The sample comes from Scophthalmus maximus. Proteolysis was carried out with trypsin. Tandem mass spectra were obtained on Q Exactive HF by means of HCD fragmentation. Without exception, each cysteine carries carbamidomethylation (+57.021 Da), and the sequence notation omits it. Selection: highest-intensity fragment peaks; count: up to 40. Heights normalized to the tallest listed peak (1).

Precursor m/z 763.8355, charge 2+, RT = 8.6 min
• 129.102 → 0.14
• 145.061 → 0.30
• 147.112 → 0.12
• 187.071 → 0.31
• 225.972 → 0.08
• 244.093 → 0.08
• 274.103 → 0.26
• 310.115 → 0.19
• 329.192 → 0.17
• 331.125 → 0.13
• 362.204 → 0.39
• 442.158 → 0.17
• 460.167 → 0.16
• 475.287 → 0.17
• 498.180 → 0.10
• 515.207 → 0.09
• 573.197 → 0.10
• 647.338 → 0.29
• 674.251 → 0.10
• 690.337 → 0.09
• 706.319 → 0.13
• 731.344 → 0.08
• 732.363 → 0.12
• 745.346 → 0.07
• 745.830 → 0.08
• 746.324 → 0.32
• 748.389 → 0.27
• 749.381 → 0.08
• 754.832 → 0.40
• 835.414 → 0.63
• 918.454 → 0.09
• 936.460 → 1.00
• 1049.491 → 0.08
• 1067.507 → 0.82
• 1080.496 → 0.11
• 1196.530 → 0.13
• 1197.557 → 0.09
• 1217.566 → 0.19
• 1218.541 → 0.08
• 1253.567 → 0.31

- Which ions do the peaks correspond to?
  147.112 y1 +K, 362.204 y3 +SQ, 475.287 y4 +I, 647.338 y6 +GD, 748.389 y7 +T, 835.414 y8 +S, 936.460 y9 +T, 1067.507 y10 +M, 1253.567 y12 +GE, 145.061 b2 +SG, 274.103 b3 +E, 331.125 b4 +G, 460.167 b5 +E, 129.102 y1-H2O, 918.454 y9-H2O, 1049.491 y10-H2O, 442.158 b5-H2O, 573.197 b6-H2O, 674.251 b7-H2O, 754.832 precursor-H2O(2+), 187.071 GE internal, 244.093 GEG internal

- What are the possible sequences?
  - SGEGEMTSTGDISQK, 99%

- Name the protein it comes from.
  Single-stranded DNA binding protein 1 (ssbp1, A0A8D2ZYH0), residues 196 to 210; it is shared, with other genes numbering 2.

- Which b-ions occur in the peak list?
  b2, b3, b4 and b5.

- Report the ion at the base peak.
  That peak, m/z 936.460, is y9: the last 9 residues (TSTGDISQK), charge 1+.

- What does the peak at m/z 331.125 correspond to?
  For m/z 331.125, the assignment is b4: the first 4 residues (SGEG), charge 1+.